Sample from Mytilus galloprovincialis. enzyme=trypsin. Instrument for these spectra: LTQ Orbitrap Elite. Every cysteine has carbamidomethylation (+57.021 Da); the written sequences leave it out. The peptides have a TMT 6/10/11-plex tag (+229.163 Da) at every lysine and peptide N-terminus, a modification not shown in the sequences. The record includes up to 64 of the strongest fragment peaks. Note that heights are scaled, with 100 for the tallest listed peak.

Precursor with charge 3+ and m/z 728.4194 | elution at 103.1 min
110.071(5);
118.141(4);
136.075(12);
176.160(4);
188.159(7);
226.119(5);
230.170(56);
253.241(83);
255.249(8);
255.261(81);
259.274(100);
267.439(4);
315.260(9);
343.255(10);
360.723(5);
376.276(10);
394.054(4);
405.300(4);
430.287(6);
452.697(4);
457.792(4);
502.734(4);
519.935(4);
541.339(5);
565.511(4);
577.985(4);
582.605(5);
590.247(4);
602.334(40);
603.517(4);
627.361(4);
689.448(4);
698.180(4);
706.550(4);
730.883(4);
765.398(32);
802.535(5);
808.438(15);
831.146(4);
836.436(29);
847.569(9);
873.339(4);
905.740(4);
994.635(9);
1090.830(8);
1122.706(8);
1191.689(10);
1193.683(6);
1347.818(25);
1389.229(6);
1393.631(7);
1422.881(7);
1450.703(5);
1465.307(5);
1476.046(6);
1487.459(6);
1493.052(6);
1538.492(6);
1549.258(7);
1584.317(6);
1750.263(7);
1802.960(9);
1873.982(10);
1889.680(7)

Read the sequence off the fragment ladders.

The precursor sits at m/z 728.4194 with charge 3+, so the neutral mass is 2182.236 Da.

Beginning at water plus a proton (19.018), read the y ions from the C-terminus:
y1 376.276: +357.258 = K(+229.16)
y3 847.569: +471.293 = maybe K(+229.16) + N; order not shown
y4 994.635: +147.066 = F
y5 1122.706: +128.071 = Q
y7 1347.818: +225.112 = maybe P + Q; order not shown
Remaining mass between the last y ion and MH+: 835.43 = a gap, left open

From the N-terminus, the b series, with one proton (1.007) as its origin:
b1 343.255: +342.248 = L/I with the terminal +229.16
b2 430.287: +87.032 = S
b4 602.334: +172.047 = maybe D + G; order not shown
b5 765.398: +163.064 = Y
b6 836.436: +71.038 = A
b? 1450.703: +614.267 = a gap, left open
End of the b ladder to MH+ - H2O: 714.53 = maybe K(+229.16) + K(+229.16)

Given the precursor mass, the b ion at 1450.703 and the y ion at 847.569 break bonds that are 114.02 apart: N
Given the precursor mass, the b ion at 1450.703 and the y ion at 376.276 break bonds that are 357.27 apart: K(+229.16)

Putting the steps together: LS{172.047}YA{225.112}QFNKK. This is not a full sequence. L is written for L/I.

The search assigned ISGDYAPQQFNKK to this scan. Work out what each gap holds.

172.047: GD, 172.048 by calculation
225.112: PQ, 225.111 by calculation
Total: 2182.235 Da calculated, 2182.236 Da from the precursor.

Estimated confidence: 0.99
Assigned peaks: 376.28 y(1), 847.57 y(3), 994.64 y(4), 1122.71 y(5), 1347.82 y(7), 343.26 b(1), 430.29 b(2), 602.33 b(4), 765.40 b(5), 836.44 b(6), 1450.70 b(11), 315.26 a(1), 808.44 a(6), 136.08 imm Y, 230.17 intact tag